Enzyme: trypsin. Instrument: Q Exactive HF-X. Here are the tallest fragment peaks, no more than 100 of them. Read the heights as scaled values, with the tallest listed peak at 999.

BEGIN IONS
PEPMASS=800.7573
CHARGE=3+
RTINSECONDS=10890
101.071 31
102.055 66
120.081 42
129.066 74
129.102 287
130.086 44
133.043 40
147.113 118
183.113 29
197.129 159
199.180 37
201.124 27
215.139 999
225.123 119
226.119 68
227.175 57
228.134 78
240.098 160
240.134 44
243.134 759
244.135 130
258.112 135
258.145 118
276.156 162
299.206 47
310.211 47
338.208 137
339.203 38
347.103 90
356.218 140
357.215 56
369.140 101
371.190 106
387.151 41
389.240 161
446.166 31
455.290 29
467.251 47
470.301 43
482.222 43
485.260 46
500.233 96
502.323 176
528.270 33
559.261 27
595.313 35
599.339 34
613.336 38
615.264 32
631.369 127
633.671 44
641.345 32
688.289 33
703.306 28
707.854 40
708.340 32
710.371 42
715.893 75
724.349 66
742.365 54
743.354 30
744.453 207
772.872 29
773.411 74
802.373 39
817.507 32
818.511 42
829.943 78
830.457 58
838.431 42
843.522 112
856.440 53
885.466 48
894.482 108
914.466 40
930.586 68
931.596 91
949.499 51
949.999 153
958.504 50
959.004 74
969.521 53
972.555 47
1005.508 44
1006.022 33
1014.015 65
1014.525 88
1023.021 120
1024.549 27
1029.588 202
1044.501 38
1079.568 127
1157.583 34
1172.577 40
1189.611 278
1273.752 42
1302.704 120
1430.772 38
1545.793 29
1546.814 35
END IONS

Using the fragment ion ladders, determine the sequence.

For precursor m/z 800.7573 and charge 3+: neutral mass 2399.250 Da.

Stepping through the y ions from the C-terminus, beginning from water plus a proton (19.018):
y1 147.113: +128.095 = K
y2 276.156: +129.043 = E
y3 389.240: +113.084 = L/I
y4 502.323: +113.083 = L/I
y5 631.369: +129.046 = E
y6 744.453: +113.084 = L/I
y7 843.522: +99.069 = V
y8 972.555: +129.033 = E
y9 1029.588: +57.033 = G
y10 1189.611: +160.023 = C(+57.02)
y11 1302.704: +113.093 = L/I
The last y ion falls 1097.55 short of MH+, which corresponds to an open gap

b fragments, read from the N-terminus, starting with one proton (1.007):
b2 243.134: +242.127 = a gap (could be E + L/I, or K + N, in either order)
b3 356.218: +113.084 = L/I
b4 485.260: +129.042 = E
b6 742.365: +257.105 = a gap (could be A + W, or E + Q, in either order)

b 742.365 plus y 1302.704 differs from the neutral mass plus two protons by 356.20 = an open gap

That gives [242.127]LE[257.105][356.20]LC(cam)GEVLELLEK; these steps do not settle the rest. Any L could be I.

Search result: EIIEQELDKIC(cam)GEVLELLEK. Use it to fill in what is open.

EI accounts for the 242.127 gap (calc. 242.127).
QE accounts for the 257.105 gap (calc. 257.101).
LDK accounts for the 356.20 gap (calc. 356.206).
Calculated mass 2399.251 Da; observed 2399.250 Da.

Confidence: 99%
Annotated peaks: 101.07 Q immonium, 102.06 a1, 129.10 y1-18, 130.09 y1-17, 133.04 C(cam) immonium, 147.11 y1, 199.18 int. II-28, 215.14 a2, 225.12 b2-18, 227.18 int. II, 243.13 b2, 258.15 y2-18, 276.16 y2, 338.21 b3-18, 347.10 int. C(cam)GE, 356.22 b3, 357.22 int. LDK, 369.14 int. EQE-18, 371.19 int. IEQ, 387.15 int. EQE, 389.24 y3, 467.25 b4-18, 470.30 int. LDKI, 485.26 b4, 500.23 int. IEQE, 502.32 y4, 595.31 y10(2+), 631.37 y5, 715.89 y12(2+), 724.35 b6-18, 742.37 b6, 744.45 y6, 773.41 y13(2+), 829.94 y14(2+), 838.43 b7-17, 843.52 y7, 885.47 b15(2+), 894.48 y15(2+), 949.50 y16-18(2+), 950.00 y16-17(2+), 958.50 y16(2+), 959.00 y16(2+) 13C, 972.56 y8, 1014.02 y17-18(2+), 1014.53 y17-17(2+), 1023.02 y17(2+), 1029.59 y9, 1079.57 y18(2+), 1172.58 y10-17, 1189.61 y10, 1302.70 y11, 1430.77 y12, 1545.79 y13